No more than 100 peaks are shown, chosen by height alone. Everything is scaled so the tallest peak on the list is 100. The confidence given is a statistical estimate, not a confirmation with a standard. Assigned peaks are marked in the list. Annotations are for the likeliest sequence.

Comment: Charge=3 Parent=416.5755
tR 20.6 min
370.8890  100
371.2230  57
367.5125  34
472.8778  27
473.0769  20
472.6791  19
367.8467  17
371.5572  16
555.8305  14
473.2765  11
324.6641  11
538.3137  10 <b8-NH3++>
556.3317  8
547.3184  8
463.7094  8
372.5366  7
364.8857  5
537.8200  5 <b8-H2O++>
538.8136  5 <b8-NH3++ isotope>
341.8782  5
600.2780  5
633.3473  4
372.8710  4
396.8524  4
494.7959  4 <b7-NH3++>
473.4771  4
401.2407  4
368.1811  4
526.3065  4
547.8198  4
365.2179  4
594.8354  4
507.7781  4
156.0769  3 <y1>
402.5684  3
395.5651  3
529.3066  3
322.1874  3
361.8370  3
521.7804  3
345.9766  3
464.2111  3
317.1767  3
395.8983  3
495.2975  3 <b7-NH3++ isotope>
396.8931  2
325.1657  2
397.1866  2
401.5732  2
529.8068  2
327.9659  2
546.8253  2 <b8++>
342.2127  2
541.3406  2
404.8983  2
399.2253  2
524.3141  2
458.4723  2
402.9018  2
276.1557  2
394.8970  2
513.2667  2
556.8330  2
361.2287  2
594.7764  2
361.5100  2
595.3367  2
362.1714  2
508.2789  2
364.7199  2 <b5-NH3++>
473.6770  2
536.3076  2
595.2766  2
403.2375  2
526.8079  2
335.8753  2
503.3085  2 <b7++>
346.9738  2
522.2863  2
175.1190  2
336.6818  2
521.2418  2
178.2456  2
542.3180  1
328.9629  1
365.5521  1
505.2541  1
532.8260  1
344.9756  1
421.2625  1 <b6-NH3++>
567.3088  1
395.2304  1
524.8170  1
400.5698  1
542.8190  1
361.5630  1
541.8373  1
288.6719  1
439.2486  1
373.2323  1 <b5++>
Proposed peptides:
1. RRIYRIFSH - 80%
Observed mass: 1246.705 Da

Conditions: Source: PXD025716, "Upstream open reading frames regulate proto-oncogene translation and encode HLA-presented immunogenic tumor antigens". The sample under study is from Homo sapiens. Sample conditions: material: CD34-enriched hematopoietic progenitor cells from mobilized blood; clinical group: benign (no hematological malignancy); extract: HLA class I peptides (W6/32 immunoaffinity); method: nano-LC-MS/MS, Orbitrap Fusion Lumos, CID, positive. The peptides were analyzed without enzymatic digestion. MS/MS fragmentation: CID.